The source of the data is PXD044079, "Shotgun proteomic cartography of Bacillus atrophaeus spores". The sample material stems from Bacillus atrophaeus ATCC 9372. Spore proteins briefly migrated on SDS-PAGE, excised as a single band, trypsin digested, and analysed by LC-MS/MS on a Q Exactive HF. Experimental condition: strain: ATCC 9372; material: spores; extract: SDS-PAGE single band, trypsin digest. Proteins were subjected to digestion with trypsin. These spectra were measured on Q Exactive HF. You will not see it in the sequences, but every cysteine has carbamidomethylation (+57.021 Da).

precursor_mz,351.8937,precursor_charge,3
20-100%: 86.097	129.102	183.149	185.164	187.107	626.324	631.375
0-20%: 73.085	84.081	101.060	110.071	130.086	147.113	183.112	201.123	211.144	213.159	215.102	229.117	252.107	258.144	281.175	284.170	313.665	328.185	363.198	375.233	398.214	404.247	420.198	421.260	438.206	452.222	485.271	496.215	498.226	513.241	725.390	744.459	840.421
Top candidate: VLPIGGLKEK
Assignment confidence: 0.99
Modified residues: none | Formula: C49H88N12O13 | Calculated mass: 1052.6594 Da | Mass error: -0.1 ppm | Bond coverage: 5 of 9 | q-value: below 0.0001 | Protein: Lon protease (lon, A0ABM5LZH6) | Position in protein: 711-720 | Taxon: Bacillus atrophaeus | Neutral mass: 1052.659 Da | Order taken from the database: V1-L2, G5-L7, K8-E9
Assignments: Imm-K-NH3 at 84.081 | Imm-L/I at 86.097 | y1-H2O at 129.102 | y1-NH3 at 130.086 | y1 at 147.113 | int LP-CO at 183.149 | a2 at 185.164 | int LP at 211.144 | b2 at 213.159 | y2-H2O at 258.144 | y8 3+ at 281.175 | y3 at 404.247 | y8 2+ at 421.260 | y6 at 631.375 | y7 at 744.459
Likely interfering peptide: VLDVLDNHK, charge 3, m/z 351.53; its peaks: y2 at 284.170 | b3 at 328.185 | y3 at 398.214 | y4 at 513.241 | y5 at 626.324 | y6 at 725.390 | y7 at 840.421